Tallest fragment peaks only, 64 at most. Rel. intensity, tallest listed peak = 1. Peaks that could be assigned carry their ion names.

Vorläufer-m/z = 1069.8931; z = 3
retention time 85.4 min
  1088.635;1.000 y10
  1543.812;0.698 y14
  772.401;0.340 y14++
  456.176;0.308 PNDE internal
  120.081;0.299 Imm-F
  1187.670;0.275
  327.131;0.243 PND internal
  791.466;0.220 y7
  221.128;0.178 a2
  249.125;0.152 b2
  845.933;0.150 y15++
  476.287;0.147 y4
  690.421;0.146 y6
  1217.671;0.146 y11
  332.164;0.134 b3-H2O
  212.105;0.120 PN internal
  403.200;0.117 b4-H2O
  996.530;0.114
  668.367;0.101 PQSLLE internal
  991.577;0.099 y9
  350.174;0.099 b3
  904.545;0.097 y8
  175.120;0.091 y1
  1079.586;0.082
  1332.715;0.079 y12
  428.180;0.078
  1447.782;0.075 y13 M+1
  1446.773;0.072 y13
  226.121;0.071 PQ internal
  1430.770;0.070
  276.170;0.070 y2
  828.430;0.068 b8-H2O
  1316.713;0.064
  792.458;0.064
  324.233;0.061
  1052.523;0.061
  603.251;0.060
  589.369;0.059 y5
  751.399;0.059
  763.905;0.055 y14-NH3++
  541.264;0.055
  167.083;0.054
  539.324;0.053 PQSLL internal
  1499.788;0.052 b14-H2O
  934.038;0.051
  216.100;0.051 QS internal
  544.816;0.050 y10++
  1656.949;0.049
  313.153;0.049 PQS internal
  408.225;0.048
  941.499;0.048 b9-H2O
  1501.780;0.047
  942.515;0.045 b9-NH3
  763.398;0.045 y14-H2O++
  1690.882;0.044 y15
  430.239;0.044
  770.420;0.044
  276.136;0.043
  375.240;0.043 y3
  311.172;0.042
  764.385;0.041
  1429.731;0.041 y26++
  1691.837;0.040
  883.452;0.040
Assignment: TFTAPQSLLETNLTFPNDEPSLTTITVTR
Reliability: very high
Elemental formula: C142H227N35O49; Theoretical neutral mass: 3206.6347 Da; Precursor mass error: +7.1 ppm; Share of listed intensity explained: 79%; Bond coverage: 17 of 28; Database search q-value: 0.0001; Source protein: Mitochondrial intermembrane space cysteine motif-containing protein MIX23 (MIX23, P38162); Protein positions: 7-35

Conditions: The sample was sourced from Saccharomyces cerevisiae. The proteins were cleaved with trypsin. Fragmentation type: HCD.